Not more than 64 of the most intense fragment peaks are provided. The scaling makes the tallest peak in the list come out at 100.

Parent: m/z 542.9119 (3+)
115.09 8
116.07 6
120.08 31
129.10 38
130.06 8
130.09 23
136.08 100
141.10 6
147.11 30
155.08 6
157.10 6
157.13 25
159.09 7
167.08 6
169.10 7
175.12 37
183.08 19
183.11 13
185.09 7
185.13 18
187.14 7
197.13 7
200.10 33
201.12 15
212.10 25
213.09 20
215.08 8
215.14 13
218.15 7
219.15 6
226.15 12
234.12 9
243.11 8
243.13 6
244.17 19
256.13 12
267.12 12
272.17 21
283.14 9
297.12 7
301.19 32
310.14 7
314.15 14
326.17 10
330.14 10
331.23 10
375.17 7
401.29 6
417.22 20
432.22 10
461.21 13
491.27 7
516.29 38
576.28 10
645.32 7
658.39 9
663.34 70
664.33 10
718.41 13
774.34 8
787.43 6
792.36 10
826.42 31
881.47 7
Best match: AQNFPNYESGSMGPK - 0.99
PTMs: none
Molecular formula: C70H103N19O24S
Calculated mass: 1625.7144 Da
Explained intensity: 41%
Bond coverage: 9 of 14
Residues whose order the peaks leave open: A1-Q2, P5-Y7, E8-S9, G10-S11
Ions assigned:
120.08  F immonium
129.10  y1-18
130.09  y1-17
136.08  Y immonium
147.11  y1
183.08  b2-17
200.10  b2
226.15  y2-18
244.17  y2
297.12  b3-17
301.19  y3
314.15  b3
375.17  int(PNY)
432.22  y4
461.21  b4
576.28  y6
774.34  y8-18
792.36  y8

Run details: Source organism: Priestia megaterium NBRC 15308 = ATCC 14581. Experimental condition: strain: NBRC 15308 (ATCC 14581). The peptides come from proteins digested with trypsin. Spectra from Q Exactive.